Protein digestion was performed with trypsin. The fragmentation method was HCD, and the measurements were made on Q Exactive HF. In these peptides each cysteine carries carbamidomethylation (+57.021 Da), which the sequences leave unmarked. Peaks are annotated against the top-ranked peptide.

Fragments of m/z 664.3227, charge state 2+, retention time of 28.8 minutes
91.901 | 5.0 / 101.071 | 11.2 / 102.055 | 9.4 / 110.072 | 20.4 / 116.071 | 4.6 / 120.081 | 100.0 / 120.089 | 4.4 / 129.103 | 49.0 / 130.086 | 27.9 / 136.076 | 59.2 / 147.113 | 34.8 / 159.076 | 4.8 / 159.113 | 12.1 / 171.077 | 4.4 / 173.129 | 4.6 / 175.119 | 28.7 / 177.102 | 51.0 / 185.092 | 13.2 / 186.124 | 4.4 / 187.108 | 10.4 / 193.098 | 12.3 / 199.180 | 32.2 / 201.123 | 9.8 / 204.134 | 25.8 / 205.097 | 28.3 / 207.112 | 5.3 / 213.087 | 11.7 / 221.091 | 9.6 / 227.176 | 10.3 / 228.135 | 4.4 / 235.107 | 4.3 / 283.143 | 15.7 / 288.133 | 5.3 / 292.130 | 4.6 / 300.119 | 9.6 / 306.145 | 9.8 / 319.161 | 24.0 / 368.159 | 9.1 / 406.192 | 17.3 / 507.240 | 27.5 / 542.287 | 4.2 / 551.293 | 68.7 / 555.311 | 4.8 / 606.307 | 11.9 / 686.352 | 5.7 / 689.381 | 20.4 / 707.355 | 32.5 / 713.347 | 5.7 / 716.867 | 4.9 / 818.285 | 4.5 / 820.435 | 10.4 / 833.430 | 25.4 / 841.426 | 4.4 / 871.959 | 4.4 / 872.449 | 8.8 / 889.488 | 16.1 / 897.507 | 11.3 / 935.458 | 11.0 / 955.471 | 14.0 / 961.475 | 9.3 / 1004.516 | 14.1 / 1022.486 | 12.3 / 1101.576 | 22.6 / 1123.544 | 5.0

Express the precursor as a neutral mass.
1326.631 Da [(m/z − 1.00728) × 2].

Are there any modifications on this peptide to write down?
Yes. What should be reported: deamidation on N11.

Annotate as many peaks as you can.
F immonium 120.08
y_1-H2O 129.10
y_1-NH3 130.09
y_1 147.11
int. TV-CO 173.13
a_2 177.10
y_2-H2O 186.12
y_2-NH3 187.11
int. TV 201.12
y_2 204.13
b_2 205.10
b_3-H2O 288.13
b_3 306.15
y_3 319.16
y_4 406.19
y_5 507.24
y_6 606.31
y_7 707.36
y_8 820.44
y_9 935.46
y_10 1022.49
y_11 1123.54

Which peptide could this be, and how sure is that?
GFTSDITVTSN(deam)GK
Probability correct: 0.99
Next best: none

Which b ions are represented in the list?
b2 and b3.

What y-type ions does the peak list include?
y1, y2, y3, y4, y5, y6, y7, y8, y9, y10 and y11.